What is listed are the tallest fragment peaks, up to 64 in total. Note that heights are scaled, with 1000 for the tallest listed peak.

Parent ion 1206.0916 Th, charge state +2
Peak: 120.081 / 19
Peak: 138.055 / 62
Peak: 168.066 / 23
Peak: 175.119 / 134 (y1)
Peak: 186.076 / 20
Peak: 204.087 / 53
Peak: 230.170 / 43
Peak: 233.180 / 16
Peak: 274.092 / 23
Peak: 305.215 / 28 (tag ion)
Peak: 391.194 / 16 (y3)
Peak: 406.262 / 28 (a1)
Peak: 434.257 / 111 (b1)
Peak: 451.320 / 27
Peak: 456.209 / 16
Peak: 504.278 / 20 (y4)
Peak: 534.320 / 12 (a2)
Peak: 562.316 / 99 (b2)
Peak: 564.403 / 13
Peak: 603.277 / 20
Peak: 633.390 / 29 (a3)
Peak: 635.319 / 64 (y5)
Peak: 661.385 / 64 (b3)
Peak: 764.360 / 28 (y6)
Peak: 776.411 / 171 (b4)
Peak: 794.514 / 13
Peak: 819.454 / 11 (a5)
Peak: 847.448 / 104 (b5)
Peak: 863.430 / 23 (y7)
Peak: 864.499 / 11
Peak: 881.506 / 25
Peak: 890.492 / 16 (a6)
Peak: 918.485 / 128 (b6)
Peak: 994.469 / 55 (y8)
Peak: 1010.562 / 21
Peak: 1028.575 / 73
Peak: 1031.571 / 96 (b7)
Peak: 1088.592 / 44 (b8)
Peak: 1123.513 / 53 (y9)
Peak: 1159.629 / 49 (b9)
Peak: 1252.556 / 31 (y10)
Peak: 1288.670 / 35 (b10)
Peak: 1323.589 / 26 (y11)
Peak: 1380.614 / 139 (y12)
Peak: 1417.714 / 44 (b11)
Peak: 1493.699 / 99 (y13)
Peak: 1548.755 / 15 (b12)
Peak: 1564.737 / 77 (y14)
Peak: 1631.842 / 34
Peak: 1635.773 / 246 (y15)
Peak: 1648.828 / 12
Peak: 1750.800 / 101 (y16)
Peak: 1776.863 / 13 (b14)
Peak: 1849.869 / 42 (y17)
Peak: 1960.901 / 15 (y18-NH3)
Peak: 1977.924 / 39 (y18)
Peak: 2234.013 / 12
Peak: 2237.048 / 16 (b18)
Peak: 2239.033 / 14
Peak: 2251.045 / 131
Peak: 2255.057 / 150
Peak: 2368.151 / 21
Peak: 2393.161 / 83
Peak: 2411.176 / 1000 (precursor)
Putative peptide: (tmtpro)-EQVDAALGAEEMVEMLTDR
P(correct): 0.99
Formula: C94[13C]7H168N24[15N]2O37S2
Precursor mass error: +0.2 ppm
Intensity explained: 78%
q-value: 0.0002
Observed mass: 2410.169 Da
Order taken from the database: T17-D18

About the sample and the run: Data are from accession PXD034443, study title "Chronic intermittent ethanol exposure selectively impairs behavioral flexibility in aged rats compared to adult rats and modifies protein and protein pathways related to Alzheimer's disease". In terms of species, the sample is from Rattus norvegicus. The sample: material: hippocampus; time: young adult (8 weeks old at start); tmt mix: ethanol gavage and water gavage rats; fraction: 11. Cleavage enzyme: trypsin. Instrument used: Q Exactive HF.